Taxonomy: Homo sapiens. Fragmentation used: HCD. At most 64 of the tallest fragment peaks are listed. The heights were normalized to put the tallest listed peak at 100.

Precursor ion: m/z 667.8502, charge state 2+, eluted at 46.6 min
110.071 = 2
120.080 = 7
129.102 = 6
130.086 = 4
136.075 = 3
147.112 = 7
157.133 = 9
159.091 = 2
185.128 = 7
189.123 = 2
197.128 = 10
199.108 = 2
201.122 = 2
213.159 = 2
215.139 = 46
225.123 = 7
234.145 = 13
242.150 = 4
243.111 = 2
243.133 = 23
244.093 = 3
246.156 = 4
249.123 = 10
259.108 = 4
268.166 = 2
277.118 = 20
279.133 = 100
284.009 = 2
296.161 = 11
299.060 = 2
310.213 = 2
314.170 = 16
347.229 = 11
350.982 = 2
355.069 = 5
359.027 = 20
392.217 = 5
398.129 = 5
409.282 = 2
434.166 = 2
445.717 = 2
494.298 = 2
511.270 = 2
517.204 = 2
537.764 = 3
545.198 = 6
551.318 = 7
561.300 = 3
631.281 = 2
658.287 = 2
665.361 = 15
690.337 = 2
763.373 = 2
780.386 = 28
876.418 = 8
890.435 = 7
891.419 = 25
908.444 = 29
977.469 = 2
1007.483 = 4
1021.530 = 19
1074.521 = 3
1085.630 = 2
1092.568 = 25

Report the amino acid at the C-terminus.
The residue is lysine (K).

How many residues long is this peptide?
The peptide is 12 residues long.

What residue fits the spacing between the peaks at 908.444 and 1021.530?
The gap comes to 113.086. The residue that fits is leucine or isoleucine (L/I), residue mass 113.084.

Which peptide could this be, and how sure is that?
1) ELALQDNGFLSK (99%)

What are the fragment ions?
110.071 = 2 ?
120.080 = 7 immonium F
129.102 = 6 y1-H2O
130.086 = 4 y1-NH3
136.075 = 3 ?
147.112 = 7 y1
157.133 = 9 internal LA-CO
159.091 = 2 ?
185.128 = 7 internal LA
189.123 = 2 ?
197.128 = 10 ?
199.108 = 2 ?
201.122 = 2 internal LS
213.159 = 2 ?
215.139 = 46 a2
225.123 = 7 b2-H2O
234.145 = 13 y2
242.150 = 4 internal LQ
243.111 = 2 ?
243.133 = 23 b2
244.093 = 3 internal QD
246.156 = 4 ?
249.123 = 10 ?
259.108 = 4 ?
268.166 = 2 ?
277.118 = 20 ?
279.133 = 100 ?
284.009 = 2 ?
296.161 = 11 b3-H2O
299.060 = 2 ?
310.213 = 2 ?
314.170 = 16 b3
347.229 = 11 y3
350.982 = 2 ?
355.069 = 5 ?
359.027 = 20 ?
392.217 = 5 ?
398.129 = 5 ?
409.282 = 2 ?
434.166 = 2 internal DNGF
445.717 = 2 y8-H2O++
494.298 = 2 y4
511.270 = 2 y9++
517.204 = 2 ?
537.764 = 3 ?
545.198 = 6 ?
551.318 = 7 y5
561.300 = 3 ?
631.281 = 2 ?
658.287 = 2 ?
665.361 = 15 y6
690.337 = 2 ?
763.373 = 2 y7-NH3
780.386 = 28 y7
876.418 = 8 ?
890.435 = 7 y8-H2O
891.419 = 25 y8-NH3
908.444 = 29 y8
977.469 = 2 ?
1007.483 = 4 ?
1021.530 = 19 y9
1074.521 = 3 ?
1085.630 = 2 ?
1092.568 = 25 y10

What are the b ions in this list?
b2 and b3.

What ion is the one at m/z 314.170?
m/z 314.170 is labelled b3, which refers to the first 3 residues (ELA), charge 1+.